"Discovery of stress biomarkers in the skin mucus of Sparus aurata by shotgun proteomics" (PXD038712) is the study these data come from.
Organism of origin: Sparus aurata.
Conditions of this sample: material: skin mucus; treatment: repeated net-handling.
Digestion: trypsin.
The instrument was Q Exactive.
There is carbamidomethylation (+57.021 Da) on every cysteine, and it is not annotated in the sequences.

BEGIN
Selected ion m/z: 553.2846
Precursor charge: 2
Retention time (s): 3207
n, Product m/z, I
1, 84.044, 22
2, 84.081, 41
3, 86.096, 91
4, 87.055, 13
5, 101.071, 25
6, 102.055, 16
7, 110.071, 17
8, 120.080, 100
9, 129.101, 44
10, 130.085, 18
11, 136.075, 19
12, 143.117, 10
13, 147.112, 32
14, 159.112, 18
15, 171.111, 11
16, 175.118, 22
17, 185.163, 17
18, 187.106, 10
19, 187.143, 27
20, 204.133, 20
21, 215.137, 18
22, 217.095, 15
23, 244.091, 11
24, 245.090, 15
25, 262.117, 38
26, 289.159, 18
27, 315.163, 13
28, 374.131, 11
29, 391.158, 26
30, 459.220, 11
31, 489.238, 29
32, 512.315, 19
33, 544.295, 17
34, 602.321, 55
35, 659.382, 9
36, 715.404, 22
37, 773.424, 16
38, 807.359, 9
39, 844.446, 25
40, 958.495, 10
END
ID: FNEILAENR - firm
Calculated mass: 1104.5564 Da
Mass error: -1.6 ppm
Matched intensity: 55%
Bonds covered: 7 of 8
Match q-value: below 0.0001
Protein: 5-demethoxyubiquinone hydroxylase, mitochondrial (COQ7, A0A2D1CH66)
Measured neutral mass: 1104.555 Da
Fragment assignments:
175.118 y1 +R
289.159 y2 +N
489.238 y4 +AE
602.321 y5 +L
715.404 y6 +I
844.446 y7 +E
958.495 y8 +N
262.117 b2 +FN
391.158 b3 +E
245.090 b2-NH3
374.131 b3-NH3
244.091 int. NE
84.044 immonium E-H2O
86.096 immonium L/I
87.055 immonium N
102.055 immonium E
120.080 immonium F